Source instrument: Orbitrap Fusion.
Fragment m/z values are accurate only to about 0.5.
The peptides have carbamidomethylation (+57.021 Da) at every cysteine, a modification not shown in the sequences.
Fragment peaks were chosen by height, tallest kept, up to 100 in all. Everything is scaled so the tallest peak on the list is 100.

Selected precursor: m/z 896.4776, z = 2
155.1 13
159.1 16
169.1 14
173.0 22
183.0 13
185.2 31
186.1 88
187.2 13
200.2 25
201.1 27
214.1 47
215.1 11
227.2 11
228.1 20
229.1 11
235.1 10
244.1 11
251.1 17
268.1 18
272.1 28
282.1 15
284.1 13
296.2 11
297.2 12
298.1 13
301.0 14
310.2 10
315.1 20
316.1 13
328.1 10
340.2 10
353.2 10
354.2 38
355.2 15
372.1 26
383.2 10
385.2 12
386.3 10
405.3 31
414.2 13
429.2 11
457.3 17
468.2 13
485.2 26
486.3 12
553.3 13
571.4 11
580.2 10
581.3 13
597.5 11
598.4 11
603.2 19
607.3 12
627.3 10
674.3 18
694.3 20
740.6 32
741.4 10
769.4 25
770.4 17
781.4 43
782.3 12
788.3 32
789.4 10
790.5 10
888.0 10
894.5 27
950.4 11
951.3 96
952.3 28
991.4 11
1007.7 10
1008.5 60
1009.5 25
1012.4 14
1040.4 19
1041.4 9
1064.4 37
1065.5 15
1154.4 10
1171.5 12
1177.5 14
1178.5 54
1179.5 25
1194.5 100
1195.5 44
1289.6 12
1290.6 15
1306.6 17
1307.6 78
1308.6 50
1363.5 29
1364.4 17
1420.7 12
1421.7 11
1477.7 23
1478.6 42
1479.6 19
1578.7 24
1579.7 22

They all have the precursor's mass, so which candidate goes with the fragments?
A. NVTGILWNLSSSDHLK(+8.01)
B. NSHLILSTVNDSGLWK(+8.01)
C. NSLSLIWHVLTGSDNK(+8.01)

Choose A, NVTGILWNLSSSDHLK(+8.01). Tally of matched b and y ions: 19 for A, 4 for B and 4 for C.

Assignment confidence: 99%
Marked peaks: 155.1 is y1+, 268.1 is y2+, 405.3 is y3+, 607.3 is y5+, 694.3 is y6+, 781.4 is y7+, 894.5 is y8+, 1008.5 is y9+, 1194.5 is y10+, 1307.6 is y11+, 1420.7 is y12+, 1477.7 is y13+, 1578.7 is y14+, 214.1 is b2+, 315.1 is b3+, 372.1 is b4+, 485.2 is b5+, 598.4 is b6+, 251.1 is y2-NH3+, 991.4 is y9-NH3+, 1177.5 is y10-NH3+, 1290.6 is y11-NH3+, 297.2 is b3-H2O+, 298.1 is b3-NH3+, 354.2 is b4-H2O+, 468.2 is b5-NH3+, 580.2 is b6-H2O+, 581.3 is b6-NH3+, 186.1 is a2+, 457.3 is a5+, 159.1 is Imm-W, 782.3 is y7+ M+1, 1009.5 is y9+ M+1, 1195.5 is y10+ M+1, 1308.6 is y11+ M+1, 1421.7 is y12+ M+1, 1579.7 is y14+ M+1